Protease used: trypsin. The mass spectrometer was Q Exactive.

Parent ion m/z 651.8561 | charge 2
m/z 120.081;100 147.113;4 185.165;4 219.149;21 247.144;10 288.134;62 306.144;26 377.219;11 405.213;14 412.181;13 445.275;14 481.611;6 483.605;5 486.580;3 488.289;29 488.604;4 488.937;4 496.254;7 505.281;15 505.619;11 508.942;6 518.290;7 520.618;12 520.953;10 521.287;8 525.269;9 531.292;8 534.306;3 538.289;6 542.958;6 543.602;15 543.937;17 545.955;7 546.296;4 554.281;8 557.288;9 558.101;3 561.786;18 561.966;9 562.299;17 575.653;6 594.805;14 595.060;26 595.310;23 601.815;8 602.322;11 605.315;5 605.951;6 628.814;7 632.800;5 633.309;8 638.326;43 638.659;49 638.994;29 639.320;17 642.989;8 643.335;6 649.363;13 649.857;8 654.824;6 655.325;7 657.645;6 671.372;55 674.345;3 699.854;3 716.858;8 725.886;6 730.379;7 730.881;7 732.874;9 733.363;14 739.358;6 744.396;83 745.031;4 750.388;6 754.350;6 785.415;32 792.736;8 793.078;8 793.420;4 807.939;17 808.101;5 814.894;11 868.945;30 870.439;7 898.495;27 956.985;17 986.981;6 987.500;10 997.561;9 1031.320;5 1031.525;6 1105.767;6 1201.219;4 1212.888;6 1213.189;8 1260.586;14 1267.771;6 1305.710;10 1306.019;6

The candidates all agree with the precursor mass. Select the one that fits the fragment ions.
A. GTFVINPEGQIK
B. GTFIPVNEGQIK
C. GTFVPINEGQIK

(A)
b and y ions with a match: 9 for A, 4 for B and 6 for C.

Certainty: secure, 99%
Ions assigned: y1 +K at 147.113, y4 +GQI at 445.275, y6 +PE at 671.372, y7 +N at 785.415, y8 +I at 898.495, y9 +V at 997.561, b3 +GTF at 306.144, b4 +V at 405.213, b5 +I at 518.290, y5-NH3 at 557.288, b3-H2O at 288.134, a4 at 377.219, parent-NH3++ at 643.335, internal-PEGQ at 412.181, internal-PEGQI at 525.269, imm. F at 120.081